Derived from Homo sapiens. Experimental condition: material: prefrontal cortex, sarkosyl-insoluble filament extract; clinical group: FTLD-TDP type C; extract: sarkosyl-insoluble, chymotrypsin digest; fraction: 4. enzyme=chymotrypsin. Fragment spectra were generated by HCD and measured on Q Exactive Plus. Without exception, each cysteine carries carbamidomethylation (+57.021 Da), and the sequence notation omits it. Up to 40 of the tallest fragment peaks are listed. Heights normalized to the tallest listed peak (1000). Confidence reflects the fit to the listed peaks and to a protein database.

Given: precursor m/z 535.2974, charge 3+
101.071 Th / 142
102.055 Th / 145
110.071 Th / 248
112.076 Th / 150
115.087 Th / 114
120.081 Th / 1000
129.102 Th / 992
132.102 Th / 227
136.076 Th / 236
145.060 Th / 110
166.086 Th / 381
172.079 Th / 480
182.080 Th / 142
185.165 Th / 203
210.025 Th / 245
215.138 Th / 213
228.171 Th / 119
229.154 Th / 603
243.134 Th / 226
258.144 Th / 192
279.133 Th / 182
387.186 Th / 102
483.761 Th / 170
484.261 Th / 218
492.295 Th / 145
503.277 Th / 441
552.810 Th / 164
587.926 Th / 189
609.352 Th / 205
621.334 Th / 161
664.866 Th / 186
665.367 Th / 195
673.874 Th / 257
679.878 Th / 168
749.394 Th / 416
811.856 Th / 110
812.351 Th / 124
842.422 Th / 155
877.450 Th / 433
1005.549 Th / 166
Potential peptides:
1. SGLELVKQGAEARVF (99%)
Chemical formula: C71H118N20O22 | Precursor mass error: -1.6 ppm | Cleavages seen: 10 of 14 | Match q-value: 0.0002 | Protein match: EKC/KEOPS complex subunit TP53RK (TP53RK, Q96S44) | Location: 34-48 | Order not shown by the fragments: S1-G2, G9-A10, A12-V14
Peak identities: imm(Q) 101.07 | imm(E) 102.06 | imm(F) 120.08 | b2 145.06 | y1 166.09 | int. LE-CO 215.14 | int. VK 228.17 | int. LE 243.13 | b3 258.14 | b4 387.19 | b10-NH3^2 483.76 | y4 492.30 | y9^2 503.28 | y10^2 552.81 | y11^2 609.35 | y5 621.33 | y12-H2O^2 664.87 | y12-NH3^2 665.37 | y12^2 673.87 | y7 749.39 | y8 877.45 | y9 1005.55